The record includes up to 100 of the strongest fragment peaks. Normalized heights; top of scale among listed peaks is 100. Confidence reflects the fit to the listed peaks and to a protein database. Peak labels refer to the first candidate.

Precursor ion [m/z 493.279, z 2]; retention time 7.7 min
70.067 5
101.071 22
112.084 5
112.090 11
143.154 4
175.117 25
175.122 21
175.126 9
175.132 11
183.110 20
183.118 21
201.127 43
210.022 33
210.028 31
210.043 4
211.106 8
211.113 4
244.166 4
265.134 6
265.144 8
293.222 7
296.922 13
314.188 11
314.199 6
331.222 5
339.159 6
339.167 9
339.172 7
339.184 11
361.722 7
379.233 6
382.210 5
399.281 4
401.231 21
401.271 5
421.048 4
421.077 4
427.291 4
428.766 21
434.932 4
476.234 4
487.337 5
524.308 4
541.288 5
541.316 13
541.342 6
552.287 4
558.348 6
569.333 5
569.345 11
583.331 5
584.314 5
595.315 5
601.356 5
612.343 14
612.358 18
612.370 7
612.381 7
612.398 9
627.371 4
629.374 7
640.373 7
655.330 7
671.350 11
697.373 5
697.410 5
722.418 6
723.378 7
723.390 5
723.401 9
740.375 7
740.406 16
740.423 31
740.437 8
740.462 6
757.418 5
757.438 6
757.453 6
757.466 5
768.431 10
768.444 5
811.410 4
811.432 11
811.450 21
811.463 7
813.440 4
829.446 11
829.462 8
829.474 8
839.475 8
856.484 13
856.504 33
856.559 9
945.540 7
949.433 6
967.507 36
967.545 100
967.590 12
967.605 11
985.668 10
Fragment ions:
175.117 → y1
331.222 → y2
558.348 → y4
629.374 → y5
757.438 → y6
856.504 → y7
428.766 → y7^2
655.330 → b6
811.450 → b7
314.199 → y2-NH3
541.316 → y4-NH3
612.358 → y5-NH3
740.423 → y6-NH3
839.475 → y7-NH3
211.106 → b2-H2O
339.167 → b3-H2O
201.127 → a2
101.071 → imm. Q
Candidate: EVQANIRR, probability 0.99
Monoisotopic mass: 984.5465 Da
Explained intensity: 26%
Backbone bonds with an ion: 6 of 7
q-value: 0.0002
From protein: Small ribosomal subunit protein uS13 (rpsM, A0ABM9GRA0)
Location: 73-80
Residues whose order the peaks leave open: N5-I6

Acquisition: Derived from Streptomyces globisporus. The sample: material: mycelium; setting: rhizosphere isolate of wild medicinal plants; medium: ISP-4 broth; time: 3 days growth; extract: intracellular proteins, tryptic digest. The peptides result from digestion with trypsin. What were the spectra measured on? TripleTOF 5600.